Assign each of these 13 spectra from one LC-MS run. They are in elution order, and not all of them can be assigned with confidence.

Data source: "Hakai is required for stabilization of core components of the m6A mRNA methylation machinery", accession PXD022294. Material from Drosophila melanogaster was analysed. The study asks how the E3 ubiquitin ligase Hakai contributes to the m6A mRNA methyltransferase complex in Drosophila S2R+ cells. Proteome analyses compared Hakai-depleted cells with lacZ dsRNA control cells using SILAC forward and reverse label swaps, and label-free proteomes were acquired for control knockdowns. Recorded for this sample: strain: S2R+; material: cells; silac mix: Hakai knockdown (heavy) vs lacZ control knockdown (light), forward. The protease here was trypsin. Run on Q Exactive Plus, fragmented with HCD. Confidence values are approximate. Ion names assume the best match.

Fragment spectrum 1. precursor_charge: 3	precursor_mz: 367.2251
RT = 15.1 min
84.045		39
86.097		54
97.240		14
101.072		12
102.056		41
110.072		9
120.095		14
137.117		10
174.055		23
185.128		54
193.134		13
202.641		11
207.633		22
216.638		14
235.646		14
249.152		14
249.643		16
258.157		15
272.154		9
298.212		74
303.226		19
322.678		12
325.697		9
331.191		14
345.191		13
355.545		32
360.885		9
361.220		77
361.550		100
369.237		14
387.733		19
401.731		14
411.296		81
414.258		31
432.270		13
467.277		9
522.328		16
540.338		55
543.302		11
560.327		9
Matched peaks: 84.045 Imm-E-18; 86.097 Imm-L/I; 101.072 Imm-Q; 102.056 Imm-E; 185.128 y1; 207.633 b3-18^2; 216.638 b3^2; 272.154 b4-17^2; 298.212 y2; 303.226 b2; 325.697 y5-18^2; 345.191 b5^2; 361.220 parent-18^3; 361.550 parent-17^3; 401.731 b6^2; 411.296 y3; 414.258 b3-18; 432.270 b3; 467.277 y7^2; 522.328 y4-18; 540.338 y4; 543.302 b4-17; 560.327 b4
Assignment: R[Label:13C(6)15N(4)]K[Label:13C(6)15N(2)]EQELLR[Label:13C(6)15N(4)] (99%)

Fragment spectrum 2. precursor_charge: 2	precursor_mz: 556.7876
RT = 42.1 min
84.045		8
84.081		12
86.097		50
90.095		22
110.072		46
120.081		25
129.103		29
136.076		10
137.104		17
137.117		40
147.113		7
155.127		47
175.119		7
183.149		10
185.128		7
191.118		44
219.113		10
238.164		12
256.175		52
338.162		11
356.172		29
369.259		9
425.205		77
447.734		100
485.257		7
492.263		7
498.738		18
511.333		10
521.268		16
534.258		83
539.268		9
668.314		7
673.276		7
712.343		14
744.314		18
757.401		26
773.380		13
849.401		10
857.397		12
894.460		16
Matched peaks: 84.045 Imm-E-18; 86.097 Imm-L/I; 137.117 y1-18; 155.127 y1; 238.164 y2-18; 256.175 y2; 369.259 y3; 744.314 b7; 857.397 b8
Assignment: NGISEENLTK[Label:13C(6)15N(2)] (30%)

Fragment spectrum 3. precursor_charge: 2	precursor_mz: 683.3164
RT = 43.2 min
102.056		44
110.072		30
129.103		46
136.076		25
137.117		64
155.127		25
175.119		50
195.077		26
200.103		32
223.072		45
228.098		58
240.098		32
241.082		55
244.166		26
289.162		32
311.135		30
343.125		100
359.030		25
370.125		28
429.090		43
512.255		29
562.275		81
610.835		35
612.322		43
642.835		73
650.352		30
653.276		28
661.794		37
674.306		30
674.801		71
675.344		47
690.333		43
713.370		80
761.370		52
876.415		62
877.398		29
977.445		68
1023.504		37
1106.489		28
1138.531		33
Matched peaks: 110.072 Imm-H; 136.076 Imm-Y; 175.119 y1; 200.103 a2; 228.098 b2; 343.125 b3; 512.255 y8^2; 612.322 y5; 674.306 parent-18^2; 674.801 parent-17^2; 713.370 y6; 1023.504 y8; 1138.531 y9
Assignment: [Delta:H(2)C(2)]-NSDFYTHNSVR (70%)

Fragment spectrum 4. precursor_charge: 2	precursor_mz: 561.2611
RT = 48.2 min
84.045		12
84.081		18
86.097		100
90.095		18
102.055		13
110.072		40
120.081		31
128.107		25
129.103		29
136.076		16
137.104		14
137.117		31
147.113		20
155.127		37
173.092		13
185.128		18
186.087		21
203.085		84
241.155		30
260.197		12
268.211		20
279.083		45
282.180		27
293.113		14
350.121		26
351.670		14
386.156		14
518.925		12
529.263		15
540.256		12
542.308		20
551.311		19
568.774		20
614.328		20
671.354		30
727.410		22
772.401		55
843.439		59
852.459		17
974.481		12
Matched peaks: 86.097 Imm-L/I; 185.128 y1; 279.083 b2; 350.121 b3; 529.263 parent-64^2; 614.328 y5; 671.354 y6; 772.401 y7; 843.439 y8; 974.481 y9
Assignment: M[Oxidation]MATGMNIAR[Label:13C(6)15N(4)] (90%); alternatively MM[Oxidation]ATGMNIAR[Label:13C(6)15N(4)] (10%)

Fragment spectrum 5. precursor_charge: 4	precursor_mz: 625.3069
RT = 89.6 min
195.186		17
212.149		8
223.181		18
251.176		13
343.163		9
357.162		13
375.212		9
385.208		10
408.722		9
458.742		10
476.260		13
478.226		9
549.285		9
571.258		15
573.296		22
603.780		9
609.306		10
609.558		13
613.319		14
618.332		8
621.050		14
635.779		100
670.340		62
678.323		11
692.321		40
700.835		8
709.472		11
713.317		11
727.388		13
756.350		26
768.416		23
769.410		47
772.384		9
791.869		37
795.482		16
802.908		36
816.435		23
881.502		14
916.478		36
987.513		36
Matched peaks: 212.149 y2; 357.162 b5^2; 375.212 y3; 385.208 y7^2; 458.742 y8^2; 476.260 y4; 478.226 b7^2; 549.285 y10-18^2; 571.258 b9^2; 609.306 parent-64^4; 609.558 parent-64^4 M+1; 613.319 y5; 621.050 parent-17^4; 635.779 b10^2; 670.340 y6; 692.321 b11^2; 713.317 b5; 756.350 b12^2; 769.410 y7; 772.384 y14^2; 791.869 b13^2; 916.478 y8; 987.513 y9
Assignment: M[Oxidation]K[Label:13C(6)15N(2)]EYHLEGEEIQAFVGHTYGK[Label:13C(6)15N(2)] (98%)

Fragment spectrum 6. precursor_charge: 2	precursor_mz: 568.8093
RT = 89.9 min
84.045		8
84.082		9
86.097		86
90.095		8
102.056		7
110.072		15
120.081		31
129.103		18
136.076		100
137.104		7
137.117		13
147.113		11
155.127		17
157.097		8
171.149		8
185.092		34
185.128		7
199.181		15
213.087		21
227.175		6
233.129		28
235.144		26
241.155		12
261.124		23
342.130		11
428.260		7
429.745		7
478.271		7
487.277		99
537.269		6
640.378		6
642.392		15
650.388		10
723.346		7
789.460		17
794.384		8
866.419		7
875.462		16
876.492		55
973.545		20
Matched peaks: 86.097 Imm-L/I; 120.081 Imm-F; 136.076 Imm-Y; 137.117 y1-18; 155.127 y1; 157.097 internal PS-28; 185.092 internal PS; 233.129 a2; 261.124 b2; 428.260 y4; 429.745 y8-18^2; 478.271 y9-18^2; 487.277 y9^2; 642.392 y6; 789.460 y7; 876.492 y8; 973.545 y9
Assignment: YPSFTLSSVK[Label:13C(6)15N(2)] (99%)

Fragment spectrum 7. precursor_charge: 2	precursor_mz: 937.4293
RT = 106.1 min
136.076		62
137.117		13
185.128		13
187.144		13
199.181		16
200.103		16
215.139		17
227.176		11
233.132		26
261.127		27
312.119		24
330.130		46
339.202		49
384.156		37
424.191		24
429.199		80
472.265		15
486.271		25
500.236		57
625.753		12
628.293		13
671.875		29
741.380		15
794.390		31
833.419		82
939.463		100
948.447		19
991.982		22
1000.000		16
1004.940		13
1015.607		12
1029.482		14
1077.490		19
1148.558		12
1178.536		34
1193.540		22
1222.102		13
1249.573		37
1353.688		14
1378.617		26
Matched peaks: 136.076 Imm-Y; 185.128 y1; 339.202 y3; 384.156 b3; 486.271 y4; 833.419 y7; 948.447 y8; 1077.490 y9; 1178.536 y10; 1249.573 y11
Assignment: GYYLQATEDPSYFPGR[Label:13C(6)15N(4)] (90%)

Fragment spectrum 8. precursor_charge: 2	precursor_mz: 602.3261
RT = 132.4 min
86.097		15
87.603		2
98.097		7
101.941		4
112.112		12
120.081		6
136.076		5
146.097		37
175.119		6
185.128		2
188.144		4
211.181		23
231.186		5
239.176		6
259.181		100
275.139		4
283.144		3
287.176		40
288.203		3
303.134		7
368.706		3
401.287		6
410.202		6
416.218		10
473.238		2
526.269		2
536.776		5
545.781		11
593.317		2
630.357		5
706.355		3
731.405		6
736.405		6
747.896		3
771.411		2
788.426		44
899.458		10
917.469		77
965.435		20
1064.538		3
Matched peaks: 86.097 Imm-L/I; 112.112 a1; 120.081 Imm-F; 175.119 y1; 259.181 a2; 287.176 b2; 288.203 y2; 401.287 y3; 416.218 b3; 473.238 b4; 593.317 parent-18^2; 630.357 y5; 731.405 y6; 788.426 y7; 899.458 y8-18; 917.469 y8; 1064.538 y9
Assignment: [Delta:H(2)C(2)]-IFEGTNDILR (80%)

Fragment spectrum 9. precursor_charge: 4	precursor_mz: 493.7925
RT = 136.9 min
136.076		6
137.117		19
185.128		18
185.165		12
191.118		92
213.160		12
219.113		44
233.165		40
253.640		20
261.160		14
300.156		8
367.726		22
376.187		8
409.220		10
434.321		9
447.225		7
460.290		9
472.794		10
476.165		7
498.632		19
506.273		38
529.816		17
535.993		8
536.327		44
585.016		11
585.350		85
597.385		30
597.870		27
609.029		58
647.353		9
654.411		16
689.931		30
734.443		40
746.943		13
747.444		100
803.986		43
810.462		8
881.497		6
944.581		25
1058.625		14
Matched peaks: 136.076 Imm-Y; 185.128 y1; 191.118 a2; 219.113 b2; 233.165 internal FL-28; 261.160 internal FL; 300.156 internal LDA; 367.726 y5^2; 376.187 internal FLD; 434.321 y3; 447.225 internal AFLD; 460.290 y11^3; 472.794 y7^2; 498.632 y12^3; 506.273 b9-17^2; 529.816 y8^2; 536.327 y13^3; 585.350 y14^3; 597.385 y4; 597.870 y9^2; 609.029 y15^3; 654.411 y10^2; 689.931 y11^2; 734.443 y5; 747.444 y12^2; 803.986 y13^2; 944.581 y7; 1058.625 y8
Assignment: FAFLDALK[Label:13C(6)15N(2)]NPLHYLK[Label:13C(6)15N(2)]R[Label:13C(6)15N(4)] (99%)

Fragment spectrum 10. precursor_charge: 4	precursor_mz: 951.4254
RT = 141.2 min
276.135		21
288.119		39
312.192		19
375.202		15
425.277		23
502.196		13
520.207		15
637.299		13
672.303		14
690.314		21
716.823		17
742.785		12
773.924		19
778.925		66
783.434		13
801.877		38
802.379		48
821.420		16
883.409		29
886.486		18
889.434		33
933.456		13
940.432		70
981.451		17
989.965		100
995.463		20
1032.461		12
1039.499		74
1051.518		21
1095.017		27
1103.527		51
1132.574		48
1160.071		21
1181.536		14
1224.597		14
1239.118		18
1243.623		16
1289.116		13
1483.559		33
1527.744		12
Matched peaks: 288.119 b3; 502.196 b5-18; 520.207 b5; 672.303 b7-18; 690.314 b7; 716.823 y12^2; 801.877 y14^2; 802.379 y14^2 M+1; 883.409 y15^2; 889.434 y7; 940.432 y16^2; 981.451 y17-17^2; 989.965 y17^2; 1039.499 y18^2; 1095.017 y19-17^2; 1103.527 y19^2; 1160.071 y20^2; 1181.536 y9; 1224.597 y21^2; 1289.116 y22^2; 1483.559 b14
Assignment: TADMTGLDM[Oxidation]DSAEELQVVNYGIGGHYEPHFDFAR as its M+1 isotope (90%)

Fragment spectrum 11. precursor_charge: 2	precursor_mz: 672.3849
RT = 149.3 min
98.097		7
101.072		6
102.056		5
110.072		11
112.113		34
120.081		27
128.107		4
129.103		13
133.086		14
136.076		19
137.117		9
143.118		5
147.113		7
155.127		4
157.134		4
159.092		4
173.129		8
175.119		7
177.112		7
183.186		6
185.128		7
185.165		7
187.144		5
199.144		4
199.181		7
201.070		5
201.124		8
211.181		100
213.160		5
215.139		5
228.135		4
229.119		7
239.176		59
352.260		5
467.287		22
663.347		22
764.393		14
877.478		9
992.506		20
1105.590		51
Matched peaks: 98.097 a1; 129.103 y1-18; 136.076 Imm-Y; 147.113 y1; 187.144 internal LT-28; 201.124 y2-17; 211.181 a2; 215.139 internal LT; 229.119 internal LD; 239.176 b2; 352.260 b3; 467.287 b4; 663.347 y6; 764.393 y7; 877.478 y8; 992.506 y9; 1105.590 y10
Assignment: [Delta:H(2)C(2)]-VILDLTPNYAAK (80%)

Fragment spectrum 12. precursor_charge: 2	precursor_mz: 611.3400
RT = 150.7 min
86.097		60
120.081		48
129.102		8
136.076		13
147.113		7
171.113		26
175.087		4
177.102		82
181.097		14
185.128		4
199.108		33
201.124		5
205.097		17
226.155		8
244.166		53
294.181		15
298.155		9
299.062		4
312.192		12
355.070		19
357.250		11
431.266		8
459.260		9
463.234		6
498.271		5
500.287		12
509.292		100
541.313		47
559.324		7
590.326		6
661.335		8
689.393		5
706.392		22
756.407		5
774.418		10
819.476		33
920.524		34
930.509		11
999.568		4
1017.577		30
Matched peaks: 86.097 Imm-L/I; 120.081 Imm-F; 129.102 y1-18; 147.113 y1; 171.113 internal PT-28; 177.102 a2; 181.097 internal PT-18; 199.108 internal PT; 205.097 b2; 226.155 y2-18; 244.166 y2; 294.181 internal PTL-18; 312.192 internal PTL; 357.250 y3; 459.260 internal FPTL; 463.234 internal LFW[Oxidation]; 498.271 b5-18; 500.287 y8-18^2; 509.292 y8^2; 541.313 y4-18; 559.324 y4; 661.335 internal PTLFW[Oxidation]; 706.392 y5; 774.418 internal PTLFW[Oxidation]L; 819.476 y6; 920.524 y7; 999.568 y8-18; 1017.577 y8
Assignment: GFPTLFW[Oxidation]LPK (90%)

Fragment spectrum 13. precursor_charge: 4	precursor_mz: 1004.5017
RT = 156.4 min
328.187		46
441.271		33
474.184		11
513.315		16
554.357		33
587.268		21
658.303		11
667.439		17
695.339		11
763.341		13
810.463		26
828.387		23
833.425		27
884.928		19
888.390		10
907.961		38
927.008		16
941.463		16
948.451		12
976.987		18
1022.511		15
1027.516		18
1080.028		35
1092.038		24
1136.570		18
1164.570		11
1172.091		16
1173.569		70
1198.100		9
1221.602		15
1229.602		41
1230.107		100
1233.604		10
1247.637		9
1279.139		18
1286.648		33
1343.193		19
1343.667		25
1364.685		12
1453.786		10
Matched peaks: 328.187 internal LVD; 474.184 b5; 587.268 b6; 658.303 b7; 695.339 y7; 888.390 b9; 907.961 y17^2; 1022.511 y19^2; 1080.028 y20^2; 1136.570 y21^2; 1172.091 y22^2; 1229.602 y23^2; 1230.107 y23^2 M+1; 1279.139 y24^2
Assignment: DTAEGIATELVDAGLVDALDTQPMATHLDQLIAASATM[Oxidation]K as its M+2 isotope (85%)